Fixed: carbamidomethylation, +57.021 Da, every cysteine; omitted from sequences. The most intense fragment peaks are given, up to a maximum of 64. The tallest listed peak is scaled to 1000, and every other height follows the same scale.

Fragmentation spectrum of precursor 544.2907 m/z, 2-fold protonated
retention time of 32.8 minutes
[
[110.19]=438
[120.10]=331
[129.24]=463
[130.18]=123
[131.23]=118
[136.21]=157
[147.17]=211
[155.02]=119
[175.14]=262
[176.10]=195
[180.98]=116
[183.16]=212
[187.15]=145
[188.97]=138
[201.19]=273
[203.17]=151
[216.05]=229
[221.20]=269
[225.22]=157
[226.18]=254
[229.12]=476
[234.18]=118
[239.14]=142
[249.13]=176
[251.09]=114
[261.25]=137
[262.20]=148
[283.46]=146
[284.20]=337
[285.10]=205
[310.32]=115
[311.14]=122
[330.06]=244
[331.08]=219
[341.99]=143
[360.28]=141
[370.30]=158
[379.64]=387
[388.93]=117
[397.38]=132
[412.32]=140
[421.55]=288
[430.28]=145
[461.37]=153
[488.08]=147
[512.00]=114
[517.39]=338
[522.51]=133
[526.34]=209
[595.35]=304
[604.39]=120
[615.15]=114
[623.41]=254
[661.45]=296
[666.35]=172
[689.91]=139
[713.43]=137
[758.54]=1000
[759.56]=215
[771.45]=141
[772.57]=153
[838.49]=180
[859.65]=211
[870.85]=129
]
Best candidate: VETPGGGTTLR
Est. probability: 99%
Modified residues: none
Chemical formula: C45H78N14O17
Mass error: -0.1 ppm
Bonds covered: 5 of 10
Protein match: histidine kinase (DR_1829, Q9RTD6)
Location: 357-367
Order not shown by the fragments: V1-E2, G6-L10
Peak identities: 758.54 [y(8)], 229.12 [b(2)], 379.64 [y(8)^2], 661.45 [y(7)], 201.19 [a(2)], 175.14 [y(1)], 330.06 [b(3)], 759.56 [y(8)+i], 859.65 [y(9)], 604.39 [y(6)]

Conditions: Biological source: Deinococcus radiodurans R1 = ATCC 13939 = DSM 20539. Sample conditions: strain: R1 (ATCC 13939); material: whole-cell lysate; genotype: wild type; treatment: 8-oxoG-modified RNA bait; medium: TGY; time: harvested at OD600 0.8; extract: RNA affinity pull-down eluate. The protein sample was treated with trypsin for digestion. Precursor fragmentation: HCD. Expect fragment mass errors of up to 0.5 m/z.